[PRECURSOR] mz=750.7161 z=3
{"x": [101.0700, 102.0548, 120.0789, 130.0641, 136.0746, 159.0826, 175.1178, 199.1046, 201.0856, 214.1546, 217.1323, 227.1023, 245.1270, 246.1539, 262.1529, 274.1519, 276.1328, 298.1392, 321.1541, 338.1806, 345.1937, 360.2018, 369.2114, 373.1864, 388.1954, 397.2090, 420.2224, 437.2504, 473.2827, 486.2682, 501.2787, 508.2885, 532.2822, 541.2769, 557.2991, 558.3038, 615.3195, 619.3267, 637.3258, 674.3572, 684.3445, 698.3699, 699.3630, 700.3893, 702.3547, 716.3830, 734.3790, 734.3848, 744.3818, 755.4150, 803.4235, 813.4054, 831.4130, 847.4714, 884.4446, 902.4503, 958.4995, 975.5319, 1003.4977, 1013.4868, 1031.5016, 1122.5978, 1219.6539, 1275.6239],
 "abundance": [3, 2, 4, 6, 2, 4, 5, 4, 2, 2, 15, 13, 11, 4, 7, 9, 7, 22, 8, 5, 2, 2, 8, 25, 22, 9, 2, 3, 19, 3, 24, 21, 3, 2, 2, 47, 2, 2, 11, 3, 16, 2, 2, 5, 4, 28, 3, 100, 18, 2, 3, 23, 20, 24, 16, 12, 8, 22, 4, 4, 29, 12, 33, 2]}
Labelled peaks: 175.1178 -> y_1; 338.1806 -> y_2; 437.2504 -> y_3; 508.2885 -> y_4; 637.3258 -> y_5; 734.3848 -> y_6; 847.4714 -> y_7; 975.5319 -> y_8; 1122.5978 -> y_9; 1219.6539 -> y_10; 274.1519 -> b_1; 388.1954 -> b_2; 501.2787 -> b_3; 558.3038 -> b_4; 744.3818 -> b_5; 831.4130 -> b_6; 902.4503 -> b_7; 1031.5016 -> b_8; 1275.6239 -> b_10; 321.1541 -> y_2-NH3; 420.2224 -> y_3-NH3; 619.3267 -> y_5-H2O; 716.3830 -> y_6-H2O; 958.4995 -> y_8-NH3; 541.2769 -> b_4-NH3; 813.4054 -> b_6-H2O; 884.4446 -> b_7-H2O; 1013.4868 -> b_8-H2O; 246.1539 -> a_1; 360.2018 -> a_2; 473.2827 -> a_3; 803.4235 -> a_6; 1003.4977 -> a_8; 201.0856 -> int(AE); 217.1323 -> int(PF-CO); 227.1023 -> int(EP); 245.1270 -> int(PF); 276.1328 -> int(FQ); 298.1392 -> int(AEP); 373.1864 -> int(PFQ); 397.2090 -> int(PEAV); 486.2682 -> int(PFQI); 101.0700 -> imm. Q; 102.0548 -> imm. E; 120.0789 -> imm. F; 136.0746 -> imm. Y
Likeliest peptide: [+144.1021]-ENLGWSAEPFQIPEAVYR
Confidence in the match: 99%
Theoretical neutral mass: 2249.1239 Da | Precursor error: +1.2 ppm | Backbone bonds with an ion: 17 of 17 | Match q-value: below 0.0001 | Source protein: Transketolase (tkt-2, B7JBD0) | Species: Acidithiobacillus ferrooxidans | Precursor neutral mass: 2249.126 Da | Order taken from the database: none

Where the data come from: Sample source (organism): Acidithiobacillus ferrooxidans ATCC 53993. Sample details: strain: ATCC 53993; material: cells; itraq mix: control (114), adapted to 100 mM CdSO4 (115), 60 min shock in 75 mM CdSO4 (116). Proteolysis: trypsin. MS instrument: TripleTOF 5600.